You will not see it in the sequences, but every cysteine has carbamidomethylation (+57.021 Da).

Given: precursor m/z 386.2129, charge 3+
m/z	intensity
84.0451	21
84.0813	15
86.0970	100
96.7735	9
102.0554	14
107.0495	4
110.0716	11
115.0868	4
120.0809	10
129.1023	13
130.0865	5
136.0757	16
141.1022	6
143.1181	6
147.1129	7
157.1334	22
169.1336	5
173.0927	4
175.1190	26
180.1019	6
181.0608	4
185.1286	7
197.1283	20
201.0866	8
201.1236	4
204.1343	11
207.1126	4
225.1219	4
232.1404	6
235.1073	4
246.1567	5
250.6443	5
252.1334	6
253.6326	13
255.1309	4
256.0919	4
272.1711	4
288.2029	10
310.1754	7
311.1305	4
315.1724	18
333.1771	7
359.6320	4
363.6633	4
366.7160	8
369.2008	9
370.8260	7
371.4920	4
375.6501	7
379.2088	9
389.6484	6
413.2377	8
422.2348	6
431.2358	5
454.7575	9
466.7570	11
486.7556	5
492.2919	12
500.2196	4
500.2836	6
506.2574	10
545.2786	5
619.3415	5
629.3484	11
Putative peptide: AIM(ox)PVHLFGR - 45% or ALM(ox)PVHLFGR - 45%
Measured neutral mass: 1155.617 Da
Fragment ions, assuming the first: y1 = 175.1190, y2 = 232.1404, y3 = 379.2088, y4 = 492.2919, y5 = 629.3484, y7(2+) = 413.2377, y8(2+) = 486.7556, b2 = 185.1286, b6(2+) = 333.1771, y8-64(2+) = 454.7575, a2 = 157.1334, immonium L/I = 86.0970, immonium H = 110.0716, immonium F = 120.0809

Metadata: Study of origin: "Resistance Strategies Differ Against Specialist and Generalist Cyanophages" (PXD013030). Experimental condition: organism: Synechococcus; treatment: cyanophage infection. Protein cleavage by trypsin. Instrument: Q Exactive, HCD.